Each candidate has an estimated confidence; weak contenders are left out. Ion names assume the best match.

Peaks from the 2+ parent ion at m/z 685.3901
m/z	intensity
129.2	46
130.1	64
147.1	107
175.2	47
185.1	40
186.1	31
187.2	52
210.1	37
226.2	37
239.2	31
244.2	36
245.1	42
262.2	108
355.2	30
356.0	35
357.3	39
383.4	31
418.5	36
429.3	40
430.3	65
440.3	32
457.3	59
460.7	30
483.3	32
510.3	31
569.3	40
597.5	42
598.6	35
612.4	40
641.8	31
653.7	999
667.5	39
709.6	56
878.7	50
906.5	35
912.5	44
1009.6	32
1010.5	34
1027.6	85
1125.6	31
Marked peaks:
mz,ion
175.2,y1 +R
597.5,b5
906.5,b8 +PIV
912.5,y8-NH3
185.1,a2
569.3,a5
Assignment: LVNNRPIVAAM[Oxidation]R, 0.90
Mods: oxidation on M11 | Calculated monoisotopic mass: 1368.7660 Da | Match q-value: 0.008 | Source protein: DNA-directed RNA polymerase subunit beta (rpoB, Q9RVV9) | Neutral mass: 1368.766 Da

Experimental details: Proteins were proteolysed with trypsin. These are HCD spectra. MS2 resolution: low (0.5 m/z tolerance).